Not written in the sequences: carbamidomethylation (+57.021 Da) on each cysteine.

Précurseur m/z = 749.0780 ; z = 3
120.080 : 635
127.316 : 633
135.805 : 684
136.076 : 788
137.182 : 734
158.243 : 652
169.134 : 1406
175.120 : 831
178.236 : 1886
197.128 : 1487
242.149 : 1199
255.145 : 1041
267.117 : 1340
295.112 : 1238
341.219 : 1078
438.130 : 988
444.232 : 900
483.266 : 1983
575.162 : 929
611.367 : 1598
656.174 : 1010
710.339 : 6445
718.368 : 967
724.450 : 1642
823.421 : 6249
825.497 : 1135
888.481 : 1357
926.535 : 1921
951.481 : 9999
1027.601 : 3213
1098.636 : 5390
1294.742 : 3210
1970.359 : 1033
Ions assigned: 169.134 = PV-CO internal; 175.120 = y1; 197.128 = PV internal; 242.149 = LQ internal; 255.145 = y2-NH3; 341.219 = VLQ internal; 483.266 = y4; 611.367 = y5; 710.339 = b7; 724.450 = y6; 823.421 = b8; 825.497 = y7; 926.535 = y8; 951.481 = b9; 1027.601 = y9; 1098.636 = y10; 1294.742 = y12
ID: PPTDAEVLQPVATTTIKPNPR
Match confidence: 0.99
Competing matches: -
Modified residues: none | Chemical formula: C99H165N27O32 | Calculated mass: 2244.2114 Da | Precursor mass error: +0.3 ppm | Share of listed intensity explained: 76% | Backbone bonds with an ion: 11 of 20 | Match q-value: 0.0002 | Protein: Condensin complex subunit 3 (LOC113502750, A0A7E5WHQ5) | Organism: Trichoplusia ni | Observed mass: 2244.212 Da | Residues whose order the peaks leave open: P1-V7, P10-V11, P18-P20

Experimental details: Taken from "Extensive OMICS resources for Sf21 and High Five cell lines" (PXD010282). Organisms in this study: Spodoptera frugiperda and Trichoplusia ni. Recorded for this sample: strain: High Five; material: cells; extract: tryptic peptides, high pH reversed-phase prefractionated; method: MaxQuant Andromeda peak list, HCD FTMS. Digestion enzyme: trypsin. Fragments with a clear isotope pattern were recalculated as singly charged ions.